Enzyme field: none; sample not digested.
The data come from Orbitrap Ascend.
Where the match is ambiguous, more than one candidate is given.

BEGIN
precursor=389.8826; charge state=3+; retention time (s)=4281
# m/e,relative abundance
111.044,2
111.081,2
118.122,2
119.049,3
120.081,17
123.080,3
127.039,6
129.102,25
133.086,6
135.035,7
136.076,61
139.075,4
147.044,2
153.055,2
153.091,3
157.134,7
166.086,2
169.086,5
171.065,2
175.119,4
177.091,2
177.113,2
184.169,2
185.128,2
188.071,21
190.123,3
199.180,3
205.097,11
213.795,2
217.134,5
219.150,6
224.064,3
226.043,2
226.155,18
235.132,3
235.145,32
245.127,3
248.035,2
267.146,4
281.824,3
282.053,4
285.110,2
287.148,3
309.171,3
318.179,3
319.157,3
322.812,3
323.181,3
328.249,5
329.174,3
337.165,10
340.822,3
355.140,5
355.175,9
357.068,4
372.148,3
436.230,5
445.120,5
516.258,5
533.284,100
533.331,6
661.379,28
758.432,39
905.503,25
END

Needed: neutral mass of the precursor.
Neutral mass = 3 × (m/z − 1.00728) = 1166.626 Da.

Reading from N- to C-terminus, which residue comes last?
It is arginine (R).

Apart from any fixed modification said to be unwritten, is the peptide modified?
No, none to report.

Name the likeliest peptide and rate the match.
* YVFPKPFNR - secure, 99%

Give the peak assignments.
[(120.081, "Imm-F"), (136.076, "Imm-Y"), (175.119, "y1+"), (226.155, "PK internal"), (235.145, "a2+"), (245.127, "b2-H2O+"), (267.146, "y4++"), (318.179, "b5++"), (436.230, "y3+"), (516.258, "y4-NH3+"), (533.284, "y4+"), (661.379, "y5+"), (758.432, "y6+"), (905.503, "y7+")]

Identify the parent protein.
Poly(A)-specific ribonuclease PARN (PARN, O95453), residues 91 to 99.

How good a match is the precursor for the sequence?
The calculated value is m/z 389.8818, and the resulting error is +2.0 ppm.